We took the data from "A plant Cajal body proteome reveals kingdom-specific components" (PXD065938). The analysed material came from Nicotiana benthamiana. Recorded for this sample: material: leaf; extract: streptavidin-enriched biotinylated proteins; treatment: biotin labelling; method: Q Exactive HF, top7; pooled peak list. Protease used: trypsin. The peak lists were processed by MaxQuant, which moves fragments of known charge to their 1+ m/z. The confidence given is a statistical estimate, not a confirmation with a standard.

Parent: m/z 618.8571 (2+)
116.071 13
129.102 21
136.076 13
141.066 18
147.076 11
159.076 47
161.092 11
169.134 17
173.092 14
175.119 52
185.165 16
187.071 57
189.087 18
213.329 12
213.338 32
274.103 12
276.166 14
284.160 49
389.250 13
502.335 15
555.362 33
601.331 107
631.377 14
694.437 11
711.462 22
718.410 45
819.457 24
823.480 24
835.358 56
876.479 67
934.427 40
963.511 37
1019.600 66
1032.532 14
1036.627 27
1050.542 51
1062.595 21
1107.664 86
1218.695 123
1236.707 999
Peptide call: EAPVERPILGR
Assignment confidence: 99%
Modifications: none
Error: +0.8 ppm
Intensity explained: 58%
Measured neutral mass: 1235.700 Da
What each peak is: 1236.707 [prec], 1107.664 [y10], 1019.600 [y9-NH3], 175.119 [y1], 555.362 [y5], 1036.627 [y9], 823.480 [y7-NH3], 711.462 [y6], 1062.595 [b10], 173.092 [a2], 694.437 [y6-NH3]